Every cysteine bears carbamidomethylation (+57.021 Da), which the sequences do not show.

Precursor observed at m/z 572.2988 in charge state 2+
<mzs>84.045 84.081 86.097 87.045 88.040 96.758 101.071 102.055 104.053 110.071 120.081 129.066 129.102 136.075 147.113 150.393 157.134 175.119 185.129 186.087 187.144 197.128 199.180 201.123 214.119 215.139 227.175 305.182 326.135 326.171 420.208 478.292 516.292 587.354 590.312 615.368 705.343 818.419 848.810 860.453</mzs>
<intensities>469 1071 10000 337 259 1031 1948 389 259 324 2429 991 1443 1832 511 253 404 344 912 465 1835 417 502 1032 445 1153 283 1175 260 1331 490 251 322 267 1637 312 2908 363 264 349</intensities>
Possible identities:
* (-17.03)-QITLDGIDGTK [0.99]
Elemental formula: C49H82N12O19 | Monoisotopic mass: 1142.5819 Da | Share of listed intensity explained: 65% | Neutral mass: 1142.583 Da | Order not shown by the fragments: Q1-T3, G6-I7, G9-T10
Fragment matches: 86.10 (immonium L/I), 705.34 (y(7)), 101.07 (immonium Q), 187.14 (internal IT-28), 590.31 (y(6)), 129.10 (y(1)-18), 326.17 (b(3)), 305.18 (y(3)), 215.14 (internal IT), 84.08 (immonium K-17), 147.11 (y(1)), 420.21 (y(4)), 84.05 (a(1)), 197.13 (a(2)), 818.42 (y(8)), 88.04 (immonium D)

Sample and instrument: Taxonomy: Trichoplax sp. H2. The protease here was trypsin. The instrument in this experiment was Q Exactive; ions were fragmented by HCD.